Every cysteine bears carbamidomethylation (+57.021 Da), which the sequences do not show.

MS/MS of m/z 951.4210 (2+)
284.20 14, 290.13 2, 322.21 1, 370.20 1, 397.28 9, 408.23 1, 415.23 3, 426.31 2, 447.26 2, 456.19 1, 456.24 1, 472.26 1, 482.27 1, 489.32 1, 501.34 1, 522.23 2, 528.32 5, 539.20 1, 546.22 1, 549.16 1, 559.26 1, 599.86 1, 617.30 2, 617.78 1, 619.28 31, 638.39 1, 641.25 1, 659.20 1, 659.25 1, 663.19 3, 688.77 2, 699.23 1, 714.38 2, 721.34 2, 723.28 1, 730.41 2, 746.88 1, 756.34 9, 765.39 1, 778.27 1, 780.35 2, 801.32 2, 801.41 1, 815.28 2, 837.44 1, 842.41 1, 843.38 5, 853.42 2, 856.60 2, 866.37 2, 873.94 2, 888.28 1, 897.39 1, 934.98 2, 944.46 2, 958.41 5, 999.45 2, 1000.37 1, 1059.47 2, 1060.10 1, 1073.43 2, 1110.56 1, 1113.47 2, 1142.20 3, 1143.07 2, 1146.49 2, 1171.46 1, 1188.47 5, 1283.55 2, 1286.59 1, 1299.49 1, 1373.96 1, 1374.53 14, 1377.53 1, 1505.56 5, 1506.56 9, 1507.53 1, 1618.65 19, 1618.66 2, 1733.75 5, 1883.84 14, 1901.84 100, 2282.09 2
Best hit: GIIIMGEDDDSHPSEMR
Probability: 0.99
Also possible: -
Elemental formula: C77H124N22O30S2
Calculated monoisotopic mass: 1900.8295 Da
Cleavages seen: 12 of 16
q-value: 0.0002
Protein match: PITH domain-containing protein 1 (PITHD1, Q9GZP4)
Location: 90-106
Annotated peaks:
1901.84	precursor
619.28	y5
1618.65	y14
1374.53	y12
284.20	b3
756.34	y6
397.28	b4
843.38	y7
958.41	y8
528.32	b5
1505.56	y13
1188.47	y10
866.37	y15^2
801.32	y14-17^2
1073.43	y9
1059.47	b10
1283.55	b12
522.23	y4
1146.49	b11
714.38	b7
1171.46	y10-17
1299.49	y11-18
659.25	y11^2

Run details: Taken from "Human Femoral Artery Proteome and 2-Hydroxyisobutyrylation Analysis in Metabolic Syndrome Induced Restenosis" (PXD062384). This sample is of Homo sapiens origin. Proteins were proteolysed with trypsin. Mass spectrometer: timsTOF Pro. Peaks come from MaxQuant's processed lists, in which most multiply charged fragments are given as 1+.